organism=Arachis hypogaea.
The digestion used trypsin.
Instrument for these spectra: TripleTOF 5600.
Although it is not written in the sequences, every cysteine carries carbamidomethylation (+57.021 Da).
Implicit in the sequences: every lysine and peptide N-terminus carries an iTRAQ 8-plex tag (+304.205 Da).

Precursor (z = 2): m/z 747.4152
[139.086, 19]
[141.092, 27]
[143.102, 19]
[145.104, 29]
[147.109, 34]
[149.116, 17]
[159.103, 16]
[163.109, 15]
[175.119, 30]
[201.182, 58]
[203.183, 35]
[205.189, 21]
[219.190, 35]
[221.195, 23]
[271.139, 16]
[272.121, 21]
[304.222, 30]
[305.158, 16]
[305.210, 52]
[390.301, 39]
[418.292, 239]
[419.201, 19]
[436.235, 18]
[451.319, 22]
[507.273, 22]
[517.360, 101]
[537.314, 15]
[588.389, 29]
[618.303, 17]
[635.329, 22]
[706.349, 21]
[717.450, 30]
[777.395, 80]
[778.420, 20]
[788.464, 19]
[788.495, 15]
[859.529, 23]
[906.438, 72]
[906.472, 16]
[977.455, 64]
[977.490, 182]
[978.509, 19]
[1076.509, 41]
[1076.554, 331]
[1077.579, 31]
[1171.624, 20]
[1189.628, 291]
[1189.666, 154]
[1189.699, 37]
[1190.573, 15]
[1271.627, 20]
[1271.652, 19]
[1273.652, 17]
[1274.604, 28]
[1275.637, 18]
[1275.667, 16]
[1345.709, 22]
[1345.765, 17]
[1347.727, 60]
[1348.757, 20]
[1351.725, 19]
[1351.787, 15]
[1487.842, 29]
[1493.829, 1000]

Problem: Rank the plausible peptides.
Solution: LVAEAAQANFR
Assignment confidence: confident
Other contenders: none close

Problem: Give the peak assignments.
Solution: y1 = 175.119, y3 = 436.235, y4 = 507.273, y5 = 635.329, y6 = 706.349, y7 = 777.395, y8 = 906.438, y9 = 977.490, y10 = 1076.554, b1 = 418.292, b2 = 517.360, b4 = 717.450, b5 = 788.495, b6 = 859.529, y2-NH3 = 305.158, y3-NH3 = 419.201, y5-NH3 = 618.303, a1 = 390.301

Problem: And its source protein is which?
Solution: Nodulin-related protein 1 (Ahy_B03g062506, A0A444ZUV7), residues 24 to 34.